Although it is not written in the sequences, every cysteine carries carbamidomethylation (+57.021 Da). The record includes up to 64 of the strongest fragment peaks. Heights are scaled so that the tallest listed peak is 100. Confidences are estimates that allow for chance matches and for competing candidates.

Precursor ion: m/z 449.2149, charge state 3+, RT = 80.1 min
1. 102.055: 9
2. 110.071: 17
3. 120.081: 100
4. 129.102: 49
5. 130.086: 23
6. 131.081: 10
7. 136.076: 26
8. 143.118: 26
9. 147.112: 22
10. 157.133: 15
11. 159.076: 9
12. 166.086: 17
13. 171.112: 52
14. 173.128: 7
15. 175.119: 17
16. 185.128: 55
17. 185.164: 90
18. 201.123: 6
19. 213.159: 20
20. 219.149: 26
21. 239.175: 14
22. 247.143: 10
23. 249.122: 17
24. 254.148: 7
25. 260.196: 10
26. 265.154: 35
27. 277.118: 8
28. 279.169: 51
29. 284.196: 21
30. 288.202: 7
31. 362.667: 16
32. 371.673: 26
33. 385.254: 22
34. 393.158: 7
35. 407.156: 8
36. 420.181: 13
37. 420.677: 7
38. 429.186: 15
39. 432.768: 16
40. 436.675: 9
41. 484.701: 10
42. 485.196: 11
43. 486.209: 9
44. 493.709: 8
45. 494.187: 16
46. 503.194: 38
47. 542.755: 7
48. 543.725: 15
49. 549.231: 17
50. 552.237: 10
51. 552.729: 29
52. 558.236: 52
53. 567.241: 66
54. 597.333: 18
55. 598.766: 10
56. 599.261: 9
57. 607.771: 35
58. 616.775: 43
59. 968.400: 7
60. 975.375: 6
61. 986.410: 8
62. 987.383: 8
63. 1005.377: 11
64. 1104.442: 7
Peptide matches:
1. IVFEDGNISVSK plus a calcium ion in place of two protons (+37.947 Da), site not determined (0.40)
2. anything else (0.60)
Observed mass: 1344.623 Da
Matched peaks:
mz,ion
147.112,y1
429.186,y8++
986.410,y9
493.709,y9++
567.241,y10++
616.775,y11++
213.159,b2
129.102,y1-H2O
130.086,y1-NH3
420.181,y8-H2O++
420.677,y8-NH3++
968.400,y9-H2O
484.701,y9-H2O++
485.196,y9-NH3++
558.236,y10-H2O++
607.771,y11-H2O++
185.164,a2
102.055,imm. E
120.081,imm. F

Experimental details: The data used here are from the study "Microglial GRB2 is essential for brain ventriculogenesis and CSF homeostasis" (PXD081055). Source organism: Mus musculus. The digestion used trypsin. The mass spectrometer used was Q Exactive Plus, with HCD as the fragmentation method.